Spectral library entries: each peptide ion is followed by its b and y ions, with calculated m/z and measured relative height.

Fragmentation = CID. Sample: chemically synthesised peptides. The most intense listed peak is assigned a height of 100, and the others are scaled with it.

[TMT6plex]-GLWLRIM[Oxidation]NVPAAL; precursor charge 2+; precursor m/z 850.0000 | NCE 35
287.192 3 b1
371.229 25 y4
400.276 7 b2
484.816 2 b6^2
557.326 3 y10^2
558.333 6 b7^2
584.340 5 y6
586.355 8 b3
615.355 22 b8^2
650.366 2 y11^2
664.889 70 b9^2
699.439 12 b4
706.908 4 y12^2
713.416 20 b10^2
731.376 5 y7
748.934 71 b11^2
784.453 100 b12^2
855.540 3 b5
968.624 5 b6
1000.561 5 y9
1113.645 5 y10
1115.660 6 b7
1229.703 5 b8
1299.724 5 y11
1328.771 37 b9
1412.808 2 y12

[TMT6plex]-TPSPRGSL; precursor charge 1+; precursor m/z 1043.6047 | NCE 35
331.218 15 b1
432.257 2 y4
515.303 37 b3
529.309 48 y5
612.355 2 b4
616.341 3 y6
713.394 100 y7
768.457 92 b5
825.478 19 b6
912.510 51 b7

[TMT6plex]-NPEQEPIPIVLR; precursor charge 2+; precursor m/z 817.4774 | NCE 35
288.203 2 y2
344.213 64 b1
355.750 2 y6^2
387.271 3 y3
441.266 4 b2
570.308 27 b3
597.408 25 y5
645.874 5 y11^2
698.367 22 b4
710.492 2 y6
807.545 55 y7
827.410 36 b5
924.462 5 b6
936.588 15 y8
1037.547 41 b7
1064.646 23 y9
1193.689 5 y10
1247.683 8 b9
1290.742 100 y11
1346.752 6 b10
1459.836 11 b11

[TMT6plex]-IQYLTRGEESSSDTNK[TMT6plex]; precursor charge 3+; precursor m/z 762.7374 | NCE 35
343.254 9 b1
376.276 10 y1
471.313 7 b2
490.319 7 y2
502.808 8 b6^2
531.319 2 b7^2
591.366 56 y3
595.840 10 b8^2
634.376 8 b3
641.802 1 y10^2
660.361 27 b9^2
703.878 5 b10^2
706.393 8 y4
719.852 4 y11^2
747.460 18 b4
770.376 2 y12^2
790.910 2 b12^2
793.425 7 y5
826.918 4 y13^2
848.508 100 b5
880.457 7 y6
898.947 4 b14^2
908.450 11 y14^2
955.968 10 b15^2
967.489 16 y7
972.479 25 y15^2
1004.609 1 b6
1096.532 5 y8
1225.575 1 y9
1282.596 4 y10
1319.716 1 b9
1539.745 1 y12
1695.839 1 b13

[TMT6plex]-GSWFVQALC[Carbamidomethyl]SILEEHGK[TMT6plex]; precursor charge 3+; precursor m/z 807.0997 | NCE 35
285.682 16 y3^2
350.203 7 y4^2
374.224 2 b2
376.276 34 y1
414.724 7 y5^2
433.297 84 y2
471.266 19 y6^2
527.808 3 y7^2
560.303 100 b3
570.356 72 y3
571.324 34 y8^2
651.340 9 y9^2
699.399 47 y4
707.371 78 b4
743.400 17 y11^2
828.441 59 y5
856.964 3 y13^2
934.498 22 b6
941.525 53 y6
994.001 29 b15^2
1005.536 34 b7
1022.512 19 b16^2
1023.538 17 y15^2
1054.609 12 y7
1067.054 3 y16^2
1118.620 28 b8
1141.641 16 y8
1278.650 9 b9
1301.672 9 y9
1365.682 5 b10
1478.766 2 b11
1485.793 5 y11
1591.850 3 b12
1720.893 3 b13
1849.936 5 b14

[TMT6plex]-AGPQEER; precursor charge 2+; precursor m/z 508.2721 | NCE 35
175.119 21 y1
301.207 10 b1
304.162 71 y2
329.661 1 y5^2
358.229 10 b2
433.204 5 y3
455.282 6 b3
561.263 1 y4
583.340 24 b4
658.315 7 y5
712.383 100 b5
715.337 17 y6
841.425 39 b6

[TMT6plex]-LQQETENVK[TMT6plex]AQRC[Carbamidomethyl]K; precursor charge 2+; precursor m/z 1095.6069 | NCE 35
343.254 12 b1
591.303 1 y4
662.340 97 y5
731.904 1 y10^2
764.940 100 b9^2
800.459 1 b10^2
860.454 1 y12^2
864.488 2 b11^2
924.483 24 y13^2
942.539 8 b12^2
958.504 62 b6
1019.598 2 y6
1022.554 2 b13^2
1072.547 29 b7
1118.667 1 y7
1171.616 4 b8
1232.709 27 y8
1528.874 81 b9
1847.959 15 y13

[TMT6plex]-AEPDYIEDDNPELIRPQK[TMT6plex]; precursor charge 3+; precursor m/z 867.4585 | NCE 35
301.207 9 b1
376.276 10 y1
379.248 2 y4^2
430.250 34 b2
435.790 1 y5^2
492.332 21 y6^2
504.334 1 y2
601.387 31 y3
605.379 27 y8^2
642.330 47 b4
662.401 100 y9^2
719.914 66 y10^2
757.488 8 y4
777.428 22 y11^2
805.393 13 b5
841.949 13 y12^2
870.572 2 y5
898.491 8 y13^2
918.477 10 b6
980.023 80 y14^2
983.656 6 y6
1000.494 11 b15^2
1037.536 5 y15^2
1047.520 10 b7
1049.021 5 b16^2
1086.063 93 y16^2
1112.699 3 y7
1150.584 7 y17^2
1162.547 25 b8
1209.752 9 y8
1277.573 48 b9
1323.795 5 y9
1391.616 11 b10
1438.822 3 y10
1553.849 2 y11
1617.712 5 b12
1682.891 1 y12

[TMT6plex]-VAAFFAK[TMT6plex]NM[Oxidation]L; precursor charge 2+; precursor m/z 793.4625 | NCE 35
329.239 40 b1
400.276 50 b2
471.313 40 b3
597.376 70 b7^2
618.381 50 b4
654.397 80 b8^2
727.915 70 b9^2
750.438 30 y4
765.450 100 b5
821.475 20 y5
836.487 30 b6
968.544 30 y6
1115.612 30 y7
1186.649 20 y8
1193.745 50 b7
1257.686 50 y9

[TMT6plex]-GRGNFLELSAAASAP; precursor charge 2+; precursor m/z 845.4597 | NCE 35
502.280 10 b7^2
558.822 3 b8^2
602.338 17 b9^2
614.357 2 b4
637.856 31 b10^2
673.375 29 b11^2
702.367 5 y14^2
708.893 17 b12^2
752.409 100 b13^2
761.426 3 b5
816.410 3 y9
874.510 5 b6
1003.552 10 b7
1116.636 7 b8
1203.668 3 b9
1274.705 3 b10
1345.743 5 b11
1503.812 21 b13

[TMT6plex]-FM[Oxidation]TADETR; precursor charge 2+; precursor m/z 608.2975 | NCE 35
175.119 4 y1
276.167 100 y2
377.239 8 b1
405.209 62 y3
420.182 1 y7^2
520.236 4 y4
524.274 4 b2
591.273 27 y5
625.322 2 b3
692.321 3 y6
696.359 7 b4
811.386 64 b5
839.356 4 y7
940.428 91 b6
1041.476 9 b7

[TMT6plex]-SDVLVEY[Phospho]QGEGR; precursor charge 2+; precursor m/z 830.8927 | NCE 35
232.140 2 y2
317.202 8 b1
361.183 4 y3
418.204 8 y4
432.229 100 b2
459.671 1 y7^2
531.298 47 b3
546.263 6 y5
615.282 11 y10^2
644.382 64 b4
743.450 58 b5
789.293 48 y6
872.493 49 b6
918.335 23 y7
1017.404 50 y8
1115.522 11 b7
1130.488 46 y9
1229.556 64 y10
1243.581 12 b8
1300.602 5 b9
1344.583 8 y11
1429.645 22 b10
1486.666 15 b11

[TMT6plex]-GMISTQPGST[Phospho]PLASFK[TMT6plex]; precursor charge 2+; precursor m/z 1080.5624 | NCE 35
376.276 25 y1
418.232 4 b2
523.344 7 y2
531.316 10 b3
580.302 3 y8^2
610.376 12 y3
618.348 10 b4
657.339 16 y10^2
681.413 12 y4
719.396 13 b5
721.368 2 y11^2
794.497 5 y5
847.455 66 b6
871.950 8 y14^2
891.550 100 y6
937.470 6 y15^2
944.507 26 b7
1001.529 10 b8
1072.564 6 y7
1088.561 6 b9
1159.596 2 y8
1216.618 13 y9
1269.575 1 b10
1313.670 34 y10
1366.628 1 b11
1441.729 5 y11
1479.712 3 b12
1542.777 4 y12
1550.749 5 b13
1629.809 5 y13
1637.781 2 b14
1742.893 2 y14
1784.849 5 b15